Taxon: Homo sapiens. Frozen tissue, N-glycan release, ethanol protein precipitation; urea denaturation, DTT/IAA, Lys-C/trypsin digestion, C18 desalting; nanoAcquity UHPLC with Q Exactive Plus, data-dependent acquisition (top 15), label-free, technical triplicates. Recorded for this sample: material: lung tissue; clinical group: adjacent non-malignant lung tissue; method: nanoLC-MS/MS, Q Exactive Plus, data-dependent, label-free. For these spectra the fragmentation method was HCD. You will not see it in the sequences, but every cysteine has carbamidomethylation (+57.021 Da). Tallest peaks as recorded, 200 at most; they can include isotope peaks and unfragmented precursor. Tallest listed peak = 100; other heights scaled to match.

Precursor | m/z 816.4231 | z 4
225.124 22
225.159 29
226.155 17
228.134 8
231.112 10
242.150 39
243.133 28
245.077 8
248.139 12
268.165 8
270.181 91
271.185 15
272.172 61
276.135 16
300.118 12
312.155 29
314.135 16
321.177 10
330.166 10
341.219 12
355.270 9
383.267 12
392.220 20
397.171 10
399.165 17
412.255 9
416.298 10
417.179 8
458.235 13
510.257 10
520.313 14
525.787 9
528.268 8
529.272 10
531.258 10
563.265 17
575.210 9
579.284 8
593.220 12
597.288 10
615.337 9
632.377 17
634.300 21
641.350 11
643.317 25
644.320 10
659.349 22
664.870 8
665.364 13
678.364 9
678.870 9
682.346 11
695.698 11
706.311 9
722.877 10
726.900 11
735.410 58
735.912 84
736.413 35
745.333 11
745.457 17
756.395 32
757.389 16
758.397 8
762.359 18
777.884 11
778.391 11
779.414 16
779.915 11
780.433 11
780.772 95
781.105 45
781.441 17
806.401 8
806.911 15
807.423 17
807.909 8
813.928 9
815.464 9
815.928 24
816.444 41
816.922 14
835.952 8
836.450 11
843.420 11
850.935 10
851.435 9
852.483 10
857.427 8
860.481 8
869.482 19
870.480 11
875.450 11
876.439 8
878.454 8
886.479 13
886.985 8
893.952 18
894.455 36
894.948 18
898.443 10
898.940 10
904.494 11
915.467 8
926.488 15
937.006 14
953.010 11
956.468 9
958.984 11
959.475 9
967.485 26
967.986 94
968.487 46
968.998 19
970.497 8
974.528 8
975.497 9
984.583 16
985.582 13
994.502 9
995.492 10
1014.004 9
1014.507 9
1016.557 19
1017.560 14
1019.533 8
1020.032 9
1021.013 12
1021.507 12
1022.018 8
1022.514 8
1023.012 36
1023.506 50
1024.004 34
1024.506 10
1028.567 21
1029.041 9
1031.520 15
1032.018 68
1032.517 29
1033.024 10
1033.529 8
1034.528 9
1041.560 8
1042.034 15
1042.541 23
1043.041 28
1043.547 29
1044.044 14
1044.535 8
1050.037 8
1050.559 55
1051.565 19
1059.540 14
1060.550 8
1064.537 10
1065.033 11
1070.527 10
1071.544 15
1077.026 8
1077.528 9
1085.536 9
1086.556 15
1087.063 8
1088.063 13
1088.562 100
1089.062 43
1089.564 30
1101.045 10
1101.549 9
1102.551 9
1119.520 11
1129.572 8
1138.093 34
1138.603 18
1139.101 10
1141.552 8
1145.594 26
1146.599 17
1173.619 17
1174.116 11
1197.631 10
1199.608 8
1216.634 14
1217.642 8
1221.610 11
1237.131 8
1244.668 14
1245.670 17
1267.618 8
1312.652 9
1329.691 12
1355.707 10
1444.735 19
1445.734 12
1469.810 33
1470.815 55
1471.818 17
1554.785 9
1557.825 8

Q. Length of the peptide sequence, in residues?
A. Residue count: 29.

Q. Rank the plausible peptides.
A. [Acetyl]-VGFDTTRVAVIQFSDDPKVEFLLNAHSSK
Match confidence: 0.98

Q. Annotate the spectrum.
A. int(VAV) (270.181); int(VAV)+i (271.185); y3 (321.177); int(VIQ) (341.219); int(VAVI) (383.267); int(AVIQ) (412.255); y4 (458.235); y5 (529.272); y6 (643.317); y6+i (644.320); b12(2+) (665.364); y12-NH3(2+) (678.364); y12-NH3(2+)+i (678.870); y13-NH3(2+) (726.900); y13(2+) (735.410); y13(2+)+i (735.912); y13(2+)+2i (736.413); y7 (756.395); y8 (869.482); y8+i (870.480); y16(2+) (893.952); y16(2+)+i (894.455); y17-NH3(2+) (958.984); y17(2+) (967.485); y9 (1016.557); y9+i (1017.560); y18-NH3(2+) (1023.012); y18-NH3(2+)+i (1023.506); y18-NH3(2+)+2i (1024.004); y18-NH3(2+)+3i (1024.506); y18(2+) (1031.520); b19(2+) (1059.540); b10-NH3 (1071.544); y19(2+) (1088.063); b10 (1088.562); b10+i (1089.564); y10 (1145.594); y10+i (1146.599); y11 (1244.668); y11+i (1245.670); y13 (1469.810); y13+i (1470.815); y13+2i (1471.818)